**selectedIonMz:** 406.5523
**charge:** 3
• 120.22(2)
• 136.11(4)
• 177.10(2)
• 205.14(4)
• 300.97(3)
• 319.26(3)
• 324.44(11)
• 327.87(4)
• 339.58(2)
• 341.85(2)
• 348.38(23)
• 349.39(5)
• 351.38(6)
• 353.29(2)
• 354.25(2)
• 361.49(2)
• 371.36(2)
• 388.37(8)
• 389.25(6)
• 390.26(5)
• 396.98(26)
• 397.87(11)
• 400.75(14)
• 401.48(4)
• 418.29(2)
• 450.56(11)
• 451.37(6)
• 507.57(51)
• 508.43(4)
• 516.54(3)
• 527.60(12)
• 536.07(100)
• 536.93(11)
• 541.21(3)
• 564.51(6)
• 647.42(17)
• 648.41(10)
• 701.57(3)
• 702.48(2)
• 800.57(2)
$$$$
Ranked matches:
1. FGNVVHLFER: 99%
Theoretical neutral mass: 1216.6353 Da | Error: -0.2 ppm | Backbone bonds with an ion: 6 of 9 | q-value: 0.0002 | Precursor neutral mass: 1216.635 Da
Ions assigned: 205.14: b_2, 319.26: b_3, 327.87: b_6++, 351.38: y_5++, 418.29: b_4, 450.56: y_7++, 507.57: y_8++, 536.07: y_9++, 564.51: y_4, 701.57: y_5, 800.57: y_6

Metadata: The biological source of the sample is Selaginella moellendorffii. Experimental condition: run type: fraction series; material: green tissue; extract: native protein extract, size exclusion chromatography; fraction: SEC fraction 12. Protease: trypsin. Instrument for these spectra: Orbitrap Fusion Lumos. Fragment masses are of low resolution, good to about 0.5 m/z.